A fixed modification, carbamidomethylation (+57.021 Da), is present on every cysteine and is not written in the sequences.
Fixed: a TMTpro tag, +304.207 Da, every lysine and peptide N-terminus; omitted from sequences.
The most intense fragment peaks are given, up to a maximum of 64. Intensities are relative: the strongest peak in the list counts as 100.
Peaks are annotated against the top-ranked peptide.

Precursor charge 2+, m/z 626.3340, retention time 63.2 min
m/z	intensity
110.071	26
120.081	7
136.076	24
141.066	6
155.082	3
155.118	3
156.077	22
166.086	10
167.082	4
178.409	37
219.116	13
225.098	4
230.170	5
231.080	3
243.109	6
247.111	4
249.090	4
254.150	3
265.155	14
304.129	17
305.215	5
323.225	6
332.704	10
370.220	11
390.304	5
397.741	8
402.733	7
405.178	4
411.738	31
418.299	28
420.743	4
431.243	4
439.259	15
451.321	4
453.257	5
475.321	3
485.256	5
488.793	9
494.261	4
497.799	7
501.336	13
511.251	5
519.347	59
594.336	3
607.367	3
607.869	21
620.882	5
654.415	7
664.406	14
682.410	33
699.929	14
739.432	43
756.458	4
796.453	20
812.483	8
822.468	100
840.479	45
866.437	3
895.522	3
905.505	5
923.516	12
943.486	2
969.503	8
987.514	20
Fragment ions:
mz,ion
166.086,y1
265.155,y2
418.299,b1
519.347,b2
682.410,b3
739.432,b4
840.479,b5
987.514,b6
501.336,b2-H2O
664.406,b3-H2O
822.468,b5-H2O
923.516,b6-CH4SO
969.503,b6-H2O
390.304,a1
654.415,a3
812.483,a5
594.336,precursor-CH4SO²⁺
219.116,int(M[Oxidation]V-CO)
231.080,int(TM[Oxidation]-H2O)
247.111,int(M[Oxidation]V)
249.090,int(TM[Oxidation])
405.178,int(GTM[Oxidation]V)
120.081,Imm-F
136.076,Imm-Y
305.215,intact tag
Top hit: LTYGTM[Oxidation]VF 99%
Modifications: oxidation on M6
Theoretical neutral mass: 1250.6542 Da
Backbone bonds with an ion: 7 of 7
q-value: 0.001
Species: Homo sapiens
Measured neutral mass: 1250.653 Da
Cleavage: one end was not made by the enzyme
Stretches of unproven order: none

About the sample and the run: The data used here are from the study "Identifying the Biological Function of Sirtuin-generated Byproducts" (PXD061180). Derived from Homo sapiens. The sample: strain: HCT116; material: cell lysate; extract: soluble fraction after 48-58 °C heat gradient; multiplexed treatments: water control, O-acetyl-ADP-ribose, ADP-ribose, nicotinamide, NAD, AMP (1 mM each). The peptides result from digestion with trypsin. Run on Orbitrap Fusion Lumos, fragmented with HCD.